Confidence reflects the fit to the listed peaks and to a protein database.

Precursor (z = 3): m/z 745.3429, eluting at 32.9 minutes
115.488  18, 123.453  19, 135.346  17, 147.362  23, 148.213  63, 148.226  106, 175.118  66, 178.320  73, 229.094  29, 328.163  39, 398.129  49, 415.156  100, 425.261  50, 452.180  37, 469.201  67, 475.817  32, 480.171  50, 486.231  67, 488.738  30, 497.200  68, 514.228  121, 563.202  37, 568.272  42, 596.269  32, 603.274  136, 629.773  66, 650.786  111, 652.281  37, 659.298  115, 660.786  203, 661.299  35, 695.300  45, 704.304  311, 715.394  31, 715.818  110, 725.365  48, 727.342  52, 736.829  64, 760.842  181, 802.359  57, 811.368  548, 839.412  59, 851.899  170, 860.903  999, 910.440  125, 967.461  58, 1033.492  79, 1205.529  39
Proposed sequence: ADNNVVTLSN[+0.9840]GDGHNGQDLHR
Confidence: almost certain, 99%
Monoisotopic mass: 2233.0108 Da
Precursor mass error: -1.8 ppm
Intensity explained: 76%
Bond coverage: 14 of 20
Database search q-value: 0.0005
Neutral mass: 2233.007 Da
Residues the ladder does not order: A1-N3, G11-D12, G16-D18, L19-H20
Fragment ions:
175.118,y1
425.261,y3
725.365,y6
839.412,y7
488.738,y8(2+)
1033.492,y9
1205.529,y11
603.274,y11(2+)
660.786,y12(2+)
704.304,y13(2+)
760.842,y14(2+)
811.368,y15(2+)
860.903,y16(2+)
910.440,y17(2+)
967.461,y18(2+)
415.156,b4
514.228,b5
652.281,y12-17(2+)
695.300,y13-18(2+)
802.359,y15-18(2+)
851.899,y16-18(2+)
398.129,b4-17
497.200,b5-17
596.269,b6-17
486.231,a5
229.094,internal NN
328.163,internal NNV

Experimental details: Species listed for the study: Yarrowia lipolytica and Rhodotorula toruloides. Peptides were produced with trypsin as the protease. The data were collected using HCD fragmentation.